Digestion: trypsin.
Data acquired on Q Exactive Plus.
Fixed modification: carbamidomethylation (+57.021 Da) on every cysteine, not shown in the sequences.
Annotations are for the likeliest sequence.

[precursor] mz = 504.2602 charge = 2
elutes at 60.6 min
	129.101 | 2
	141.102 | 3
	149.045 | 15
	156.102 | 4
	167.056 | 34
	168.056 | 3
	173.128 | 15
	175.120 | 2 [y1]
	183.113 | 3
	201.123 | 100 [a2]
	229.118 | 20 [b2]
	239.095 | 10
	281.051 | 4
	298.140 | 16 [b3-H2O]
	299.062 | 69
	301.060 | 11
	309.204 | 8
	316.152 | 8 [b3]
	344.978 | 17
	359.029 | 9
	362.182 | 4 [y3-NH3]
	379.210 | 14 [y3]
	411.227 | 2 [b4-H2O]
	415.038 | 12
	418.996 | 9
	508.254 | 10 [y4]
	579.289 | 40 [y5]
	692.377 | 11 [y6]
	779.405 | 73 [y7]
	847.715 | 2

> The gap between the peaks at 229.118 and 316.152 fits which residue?
Spacing 87.034 -> serine (S), residue mass 87.032.

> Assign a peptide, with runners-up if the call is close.
DISLAEFGR, probability 99%

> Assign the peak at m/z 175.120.
Assignment for m/z 175.120: y1, i.e. the last residue (R), charge 1+.

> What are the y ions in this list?
y1, y3, y4, y5, y6 and y7.

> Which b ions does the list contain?
b2 and b3.